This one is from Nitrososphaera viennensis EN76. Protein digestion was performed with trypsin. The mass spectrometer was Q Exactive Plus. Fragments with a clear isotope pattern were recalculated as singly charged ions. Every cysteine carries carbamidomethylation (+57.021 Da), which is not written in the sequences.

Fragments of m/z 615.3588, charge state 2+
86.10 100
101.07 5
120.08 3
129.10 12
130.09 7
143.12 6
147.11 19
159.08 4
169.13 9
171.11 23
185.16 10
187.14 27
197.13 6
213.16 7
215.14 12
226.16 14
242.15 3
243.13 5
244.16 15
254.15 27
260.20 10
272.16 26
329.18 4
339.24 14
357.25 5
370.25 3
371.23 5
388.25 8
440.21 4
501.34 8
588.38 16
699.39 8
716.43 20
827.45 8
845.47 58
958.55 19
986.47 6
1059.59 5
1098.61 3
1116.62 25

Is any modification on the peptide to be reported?
No.

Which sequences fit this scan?
IGTIEQSLQIK
Posterior probability: 99%
Competing matches: -

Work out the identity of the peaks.
immonium L/I (86.10), y7 (845.47), b3-H2O (254.15), internal TI-CO (187.14), b3 (272.16), y10 (1116.62), b2 (171.11), y6 (716.43), y1 (147.11), y8 (958.55), y5 (588.38), a3 (244.16), y1-H2O (129.10), internal TI (215.14), y2 (260.20), y3 (388.25), y6-NH3 (699.39), y4 (501.34), y1-NH3 (130.09), internal TI-H2O (197.13), a2 (143.12), y3-NH3 (371.23), y9 (1059.59), immonium Q (101.07), internal IE (243.13), internal GT (159.08), internal QSL (329.18), y10-H2O (1098.61), y3-H2O (370.25), internal LQ (242.15)

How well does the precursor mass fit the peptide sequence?
theoretical_mz=615.3586; error=+0.3 ppm.